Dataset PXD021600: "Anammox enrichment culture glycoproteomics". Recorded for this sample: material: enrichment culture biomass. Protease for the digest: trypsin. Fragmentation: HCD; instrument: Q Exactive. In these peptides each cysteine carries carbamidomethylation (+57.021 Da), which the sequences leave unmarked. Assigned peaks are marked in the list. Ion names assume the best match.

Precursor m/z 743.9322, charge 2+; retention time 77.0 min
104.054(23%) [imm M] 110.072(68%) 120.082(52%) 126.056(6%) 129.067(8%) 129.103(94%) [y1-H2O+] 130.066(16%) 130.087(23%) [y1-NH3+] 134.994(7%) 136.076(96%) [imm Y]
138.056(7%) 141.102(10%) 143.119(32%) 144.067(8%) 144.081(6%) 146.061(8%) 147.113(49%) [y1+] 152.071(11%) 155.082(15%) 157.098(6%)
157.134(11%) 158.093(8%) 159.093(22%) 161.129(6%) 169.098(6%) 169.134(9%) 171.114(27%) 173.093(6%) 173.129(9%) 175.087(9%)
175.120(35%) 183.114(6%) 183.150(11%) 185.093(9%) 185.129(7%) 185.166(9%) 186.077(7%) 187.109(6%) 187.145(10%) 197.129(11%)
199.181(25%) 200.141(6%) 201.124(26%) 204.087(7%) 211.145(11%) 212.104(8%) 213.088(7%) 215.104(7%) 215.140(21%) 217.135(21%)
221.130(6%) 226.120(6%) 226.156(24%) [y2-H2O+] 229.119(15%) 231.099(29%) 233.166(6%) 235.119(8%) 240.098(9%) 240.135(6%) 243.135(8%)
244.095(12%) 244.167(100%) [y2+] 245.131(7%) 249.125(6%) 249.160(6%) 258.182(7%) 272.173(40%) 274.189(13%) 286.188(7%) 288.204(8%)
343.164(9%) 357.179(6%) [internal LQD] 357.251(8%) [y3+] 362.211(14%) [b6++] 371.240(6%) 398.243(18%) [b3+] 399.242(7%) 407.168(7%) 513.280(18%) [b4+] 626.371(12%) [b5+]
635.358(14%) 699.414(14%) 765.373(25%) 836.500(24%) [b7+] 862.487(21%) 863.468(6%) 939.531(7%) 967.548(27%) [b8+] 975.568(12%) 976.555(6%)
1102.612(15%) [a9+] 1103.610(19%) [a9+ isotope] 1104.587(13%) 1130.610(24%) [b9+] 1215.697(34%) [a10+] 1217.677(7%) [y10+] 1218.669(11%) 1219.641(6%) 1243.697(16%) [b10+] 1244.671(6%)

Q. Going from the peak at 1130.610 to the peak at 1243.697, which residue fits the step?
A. Spacing 113.087 -> leucine or isoleucine (L/I), residue mass 113.084.

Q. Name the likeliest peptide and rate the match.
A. RLQDIPIMYLPK
Confidence in the match: 99%
Lower-ranked matches: none

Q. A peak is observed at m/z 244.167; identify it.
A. The peak at m/z 244.167 is assigned to y2+, which represents the last 2 residues (PK), charge 1+.